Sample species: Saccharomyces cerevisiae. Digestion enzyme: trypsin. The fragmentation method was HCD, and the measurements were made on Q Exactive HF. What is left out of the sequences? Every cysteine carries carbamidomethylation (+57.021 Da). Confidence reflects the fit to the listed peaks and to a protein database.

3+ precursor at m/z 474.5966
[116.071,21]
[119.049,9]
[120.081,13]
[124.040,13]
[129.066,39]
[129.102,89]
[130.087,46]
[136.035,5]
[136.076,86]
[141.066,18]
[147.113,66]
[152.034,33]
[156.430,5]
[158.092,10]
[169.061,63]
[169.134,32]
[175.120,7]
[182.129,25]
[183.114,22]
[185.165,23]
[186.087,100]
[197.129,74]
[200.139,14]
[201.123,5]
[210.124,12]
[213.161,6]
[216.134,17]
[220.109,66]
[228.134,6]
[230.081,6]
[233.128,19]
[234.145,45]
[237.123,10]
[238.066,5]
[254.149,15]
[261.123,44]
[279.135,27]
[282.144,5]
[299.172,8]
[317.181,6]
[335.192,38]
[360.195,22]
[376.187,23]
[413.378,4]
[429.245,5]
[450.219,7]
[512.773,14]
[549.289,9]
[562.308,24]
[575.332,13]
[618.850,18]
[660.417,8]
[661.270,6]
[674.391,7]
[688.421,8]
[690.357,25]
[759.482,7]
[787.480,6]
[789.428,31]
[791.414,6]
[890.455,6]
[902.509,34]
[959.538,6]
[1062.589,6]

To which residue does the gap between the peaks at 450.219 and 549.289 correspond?
Gap of 99.070 observed, consistent with residue mass 99.068 for valine (V).

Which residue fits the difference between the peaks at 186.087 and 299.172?
The difference is 113.085, which corresponds to leucine or isoleucine (L/I), residue mass 113.084.

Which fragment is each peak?
129.102: y1-H2O
130.087: y1-NH3
136.076: Y immonium
147.113: y1
158.092: a2
169.061: b2-NH3
186.087: b2
216.134: y2-H2O
234.145: y2
282.144: b3-NH3
299.172: b3
317.181: y3-H2O
335.192: y3
450.219: y4
512.773: y9++
549.289: y5
562.308: y10++
618.850: y11++

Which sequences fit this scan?
- GQIVGRYVVDTSK: 0.99